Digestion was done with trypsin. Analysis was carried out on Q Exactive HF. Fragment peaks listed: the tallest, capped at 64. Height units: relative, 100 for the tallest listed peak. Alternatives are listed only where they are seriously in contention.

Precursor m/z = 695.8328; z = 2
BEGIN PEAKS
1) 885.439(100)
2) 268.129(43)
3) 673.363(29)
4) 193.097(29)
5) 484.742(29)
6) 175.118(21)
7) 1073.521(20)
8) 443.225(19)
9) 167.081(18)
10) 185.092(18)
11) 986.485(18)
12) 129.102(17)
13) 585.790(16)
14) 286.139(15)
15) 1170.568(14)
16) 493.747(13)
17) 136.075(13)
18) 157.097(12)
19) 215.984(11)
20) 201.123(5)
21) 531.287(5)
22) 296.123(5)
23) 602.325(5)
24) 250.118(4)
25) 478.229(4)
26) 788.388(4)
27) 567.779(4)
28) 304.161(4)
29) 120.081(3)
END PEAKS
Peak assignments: y1 +R (175.118) | y2 +E (304.161) | y4 +NI (531.287) | y5 +A (602.325) | y6 +A (673.363) | y7 +D (788.388) | y8 +P (885.439) | y8 2+ (443.225) | y9 +T (986.485) | y9 2+ (493.747) | y10 +S (1073.521) | y11 +P (1170.568) | y11 2+ (585.790) | y9-H2O 2+ (484.742) | a2 (193.097) | int. PS-CO (157.097) | int. PS-H2O (167.081) | int. PS (185.092) | int. PST-H2O (268.129) | int. PST (286.139) | Imm-Y (136.075)
Peptide: GYPSTPDAANIER
Confidence: near certain, 99%
Not ruled out: n/a
Modified residues: none
Molecular formula: C59H91N17O22
Calculated mass: 1389.6525 Da
Precursor error: -1.0 ppm
Bond coverage: 10 of 12
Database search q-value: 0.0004
Precursor neutral mass: 1389.651 Da
Order not shown by the fragments: G1-Y2, N10-I11